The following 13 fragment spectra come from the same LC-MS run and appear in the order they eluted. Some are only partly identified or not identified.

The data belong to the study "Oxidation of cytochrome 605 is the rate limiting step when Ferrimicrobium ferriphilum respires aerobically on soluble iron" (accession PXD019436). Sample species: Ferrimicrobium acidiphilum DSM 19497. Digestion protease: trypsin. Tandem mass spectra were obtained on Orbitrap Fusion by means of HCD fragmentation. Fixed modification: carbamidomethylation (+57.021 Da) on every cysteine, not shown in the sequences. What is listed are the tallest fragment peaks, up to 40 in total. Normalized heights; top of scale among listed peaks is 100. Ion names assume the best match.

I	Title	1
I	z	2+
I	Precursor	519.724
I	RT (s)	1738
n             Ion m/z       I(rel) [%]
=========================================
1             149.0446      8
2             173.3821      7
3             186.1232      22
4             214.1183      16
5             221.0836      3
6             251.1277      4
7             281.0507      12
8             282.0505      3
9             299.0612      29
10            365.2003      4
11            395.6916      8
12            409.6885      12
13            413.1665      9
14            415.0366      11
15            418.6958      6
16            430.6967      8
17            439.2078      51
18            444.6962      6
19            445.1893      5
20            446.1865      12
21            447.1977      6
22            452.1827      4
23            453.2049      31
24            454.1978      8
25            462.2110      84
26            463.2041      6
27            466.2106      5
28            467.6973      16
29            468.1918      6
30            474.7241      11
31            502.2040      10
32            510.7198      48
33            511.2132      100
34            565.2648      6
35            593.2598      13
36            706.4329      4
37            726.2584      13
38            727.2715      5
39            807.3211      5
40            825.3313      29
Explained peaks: -
Putative peptide: no confident match

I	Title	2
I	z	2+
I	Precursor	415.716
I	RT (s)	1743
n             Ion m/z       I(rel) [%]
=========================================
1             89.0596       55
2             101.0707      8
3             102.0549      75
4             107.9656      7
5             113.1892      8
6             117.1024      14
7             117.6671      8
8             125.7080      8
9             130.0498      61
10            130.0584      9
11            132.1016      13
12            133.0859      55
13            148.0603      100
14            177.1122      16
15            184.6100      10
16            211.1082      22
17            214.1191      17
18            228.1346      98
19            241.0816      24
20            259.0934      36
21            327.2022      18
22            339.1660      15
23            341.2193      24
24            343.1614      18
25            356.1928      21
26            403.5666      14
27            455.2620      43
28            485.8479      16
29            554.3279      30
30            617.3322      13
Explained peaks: -
Putative peptide: unassigned

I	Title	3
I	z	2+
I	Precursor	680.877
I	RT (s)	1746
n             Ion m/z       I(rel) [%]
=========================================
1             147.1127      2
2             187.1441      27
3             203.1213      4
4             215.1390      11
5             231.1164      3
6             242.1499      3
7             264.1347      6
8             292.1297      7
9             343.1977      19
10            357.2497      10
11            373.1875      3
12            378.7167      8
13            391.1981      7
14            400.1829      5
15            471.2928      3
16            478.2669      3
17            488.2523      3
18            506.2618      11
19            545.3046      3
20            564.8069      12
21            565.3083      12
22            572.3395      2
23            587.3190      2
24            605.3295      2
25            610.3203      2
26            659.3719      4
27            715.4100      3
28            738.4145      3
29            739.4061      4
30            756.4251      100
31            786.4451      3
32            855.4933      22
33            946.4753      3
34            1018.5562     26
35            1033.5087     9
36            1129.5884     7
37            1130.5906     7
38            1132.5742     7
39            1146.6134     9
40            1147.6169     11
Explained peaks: -
Putative peptide: unassigned
A peptide near this m/z would explain some peaks: MVVSCAGIGIAER/2 at m/z 681.85, with b2 231.12, y5 545.30, y7 715.41, y8 786.45, y9 946.48, y10 1033.51, y11 1132.57

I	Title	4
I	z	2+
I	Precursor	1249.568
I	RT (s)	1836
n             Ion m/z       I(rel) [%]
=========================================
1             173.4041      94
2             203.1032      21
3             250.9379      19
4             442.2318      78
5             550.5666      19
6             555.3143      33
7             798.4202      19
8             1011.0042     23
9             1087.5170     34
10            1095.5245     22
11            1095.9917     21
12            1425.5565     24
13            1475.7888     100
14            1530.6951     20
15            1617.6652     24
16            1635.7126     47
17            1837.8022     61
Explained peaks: -
Putative peptide: not identified

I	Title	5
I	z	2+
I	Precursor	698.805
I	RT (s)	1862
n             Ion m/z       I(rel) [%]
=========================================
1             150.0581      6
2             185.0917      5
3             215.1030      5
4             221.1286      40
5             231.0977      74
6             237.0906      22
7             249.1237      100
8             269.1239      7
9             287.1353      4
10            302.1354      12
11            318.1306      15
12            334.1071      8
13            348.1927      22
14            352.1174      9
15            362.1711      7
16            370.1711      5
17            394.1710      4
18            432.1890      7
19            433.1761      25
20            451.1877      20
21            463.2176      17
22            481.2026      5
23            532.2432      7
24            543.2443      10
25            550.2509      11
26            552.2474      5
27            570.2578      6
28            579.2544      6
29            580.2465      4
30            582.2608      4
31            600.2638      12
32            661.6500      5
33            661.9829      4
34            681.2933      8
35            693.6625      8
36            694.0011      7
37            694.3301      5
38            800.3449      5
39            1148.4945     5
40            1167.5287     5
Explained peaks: -
Putative peptide: no reliable match

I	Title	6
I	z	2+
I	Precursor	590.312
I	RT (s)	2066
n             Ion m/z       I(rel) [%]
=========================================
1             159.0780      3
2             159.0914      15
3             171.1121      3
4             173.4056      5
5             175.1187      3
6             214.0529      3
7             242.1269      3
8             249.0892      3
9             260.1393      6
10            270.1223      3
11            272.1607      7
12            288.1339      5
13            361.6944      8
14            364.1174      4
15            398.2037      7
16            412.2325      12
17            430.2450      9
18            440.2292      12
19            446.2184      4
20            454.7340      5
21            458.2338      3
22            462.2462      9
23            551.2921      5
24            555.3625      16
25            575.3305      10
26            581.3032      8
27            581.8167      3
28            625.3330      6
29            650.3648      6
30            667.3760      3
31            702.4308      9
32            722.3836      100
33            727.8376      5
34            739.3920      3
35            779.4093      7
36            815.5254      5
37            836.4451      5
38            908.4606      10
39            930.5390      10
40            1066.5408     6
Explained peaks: -
Putative peptide: no reliable match

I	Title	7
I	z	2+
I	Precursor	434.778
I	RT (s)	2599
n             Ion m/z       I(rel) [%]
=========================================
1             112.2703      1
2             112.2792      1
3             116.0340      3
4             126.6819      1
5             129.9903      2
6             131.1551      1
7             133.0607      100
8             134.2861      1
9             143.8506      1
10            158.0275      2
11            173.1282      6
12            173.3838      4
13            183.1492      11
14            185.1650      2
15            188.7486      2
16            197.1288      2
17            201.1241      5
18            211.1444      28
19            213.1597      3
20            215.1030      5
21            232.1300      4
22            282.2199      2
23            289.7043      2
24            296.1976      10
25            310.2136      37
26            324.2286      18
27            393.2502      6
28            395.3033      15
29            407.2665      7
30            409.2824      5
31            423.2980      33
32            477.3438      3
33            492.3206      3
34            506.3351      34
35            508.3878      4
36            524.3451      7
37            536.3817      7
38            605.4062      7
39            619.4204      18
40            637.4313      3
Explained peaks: -
Putative peptide: none found

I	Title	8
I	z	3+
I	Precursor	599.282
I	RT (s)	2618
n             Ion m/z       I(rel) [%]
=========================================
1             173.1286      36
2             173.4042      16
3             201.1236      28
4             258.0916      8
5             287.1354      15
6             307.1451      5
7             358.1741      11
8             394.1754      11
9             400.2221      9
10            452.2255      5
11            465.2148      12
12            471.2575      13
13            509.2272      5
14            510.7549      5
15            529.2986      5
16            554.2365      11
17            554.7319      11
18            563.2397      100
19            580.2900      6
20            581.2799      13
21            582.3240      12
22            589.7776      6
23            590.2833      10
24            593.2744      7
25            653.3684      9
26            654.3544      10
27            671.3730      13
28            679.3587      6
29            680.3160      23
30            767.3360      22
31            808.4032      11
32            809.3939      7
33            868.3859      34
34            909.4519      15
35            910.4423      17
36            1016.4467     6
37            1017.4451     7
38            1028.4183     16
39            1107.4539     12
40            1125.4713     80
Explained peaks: -
Putative peptide: unassigned

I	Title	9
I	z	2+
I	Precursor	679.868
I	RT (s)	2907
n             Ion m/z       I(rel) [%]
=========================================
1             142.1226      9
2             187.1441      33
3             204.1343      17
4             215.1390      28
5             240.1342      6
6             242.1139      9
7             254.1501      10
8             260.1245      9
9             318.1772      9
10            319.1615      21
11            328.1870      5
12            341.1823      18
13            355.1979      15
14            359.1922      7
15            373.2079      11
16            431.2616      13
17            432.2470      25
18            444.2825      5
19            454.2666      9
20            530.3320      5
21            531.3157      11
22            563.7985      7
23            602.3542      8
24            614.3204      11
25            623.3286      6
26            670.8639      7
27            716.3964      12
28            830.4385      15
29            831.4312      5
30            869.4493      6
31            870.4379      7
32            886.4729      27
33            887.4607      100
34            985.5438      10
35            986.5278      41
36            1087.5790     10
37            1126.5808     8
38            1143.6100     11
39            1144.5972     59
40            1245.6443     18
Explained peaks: -
Putative peptide: no confident match

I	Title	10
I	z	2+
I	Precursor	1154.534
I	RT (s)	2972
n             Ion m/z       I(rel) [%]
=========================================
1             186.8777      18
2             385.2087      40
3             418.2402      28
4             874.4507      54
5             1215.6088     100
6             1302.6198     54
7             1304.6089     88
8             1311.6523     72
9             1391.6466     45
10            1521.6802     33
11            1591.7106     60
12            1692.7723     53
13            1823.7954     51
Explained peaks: -
Putative peptide: none found

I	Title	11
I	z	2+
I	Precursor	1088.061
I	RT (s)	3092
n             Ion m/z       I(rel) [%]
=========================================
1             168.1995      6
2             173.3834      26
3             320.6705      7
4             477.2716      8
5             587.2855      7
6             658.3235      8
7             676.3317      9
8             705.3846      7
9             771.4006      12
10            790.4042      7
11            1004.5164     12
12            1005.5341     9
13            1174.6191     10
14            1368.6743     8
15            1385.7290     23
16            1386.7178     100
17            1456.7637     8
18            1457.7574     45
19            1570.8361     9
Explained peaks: -
Putative peptide: no reliable match

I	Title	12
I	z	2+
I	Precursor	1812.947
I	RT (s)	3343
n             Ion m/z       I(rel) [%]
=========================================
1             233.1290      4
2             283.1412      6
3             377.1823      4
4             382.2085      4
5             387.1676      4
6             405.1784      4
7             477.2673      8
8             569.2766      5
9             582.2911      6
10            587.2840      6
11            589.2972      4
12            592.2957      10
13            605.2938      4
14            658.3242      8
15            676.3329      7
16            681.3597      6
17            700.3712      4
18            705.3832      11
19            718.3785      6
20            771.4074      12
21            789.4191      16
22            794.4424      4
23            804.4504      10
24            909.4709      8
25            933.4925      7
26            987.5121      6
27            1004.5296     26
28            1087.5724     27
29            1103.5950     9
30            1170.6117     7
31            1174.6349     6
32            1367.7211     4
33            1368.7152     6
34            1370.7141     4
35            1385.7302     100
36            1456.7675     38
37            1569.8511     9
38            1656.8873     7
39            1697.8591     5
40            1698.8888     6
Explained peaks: -
Putative peptide: no peptide assigned

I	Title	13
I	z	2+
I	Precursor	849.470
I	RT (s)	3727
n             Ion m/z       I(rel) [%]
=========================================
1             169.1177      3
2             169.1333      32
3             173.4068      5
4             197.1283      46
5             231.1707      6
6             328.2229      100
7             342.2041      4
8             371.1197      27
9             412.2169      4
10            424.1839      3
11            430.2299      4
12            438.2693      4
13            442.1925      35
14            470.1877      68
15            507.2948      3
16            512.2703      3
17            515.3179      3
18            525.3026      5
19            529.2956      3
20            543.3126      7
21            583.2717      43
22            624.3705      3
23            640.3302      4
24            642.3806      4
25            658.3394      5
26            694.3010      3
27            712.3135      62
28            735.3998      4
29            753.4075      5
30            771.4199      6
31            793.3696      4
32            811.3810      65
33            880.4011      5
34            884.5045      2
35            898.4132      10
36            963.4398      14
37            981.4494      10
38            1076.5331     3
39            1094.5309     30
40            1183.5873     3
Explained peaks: -
Putative peptide: unidentified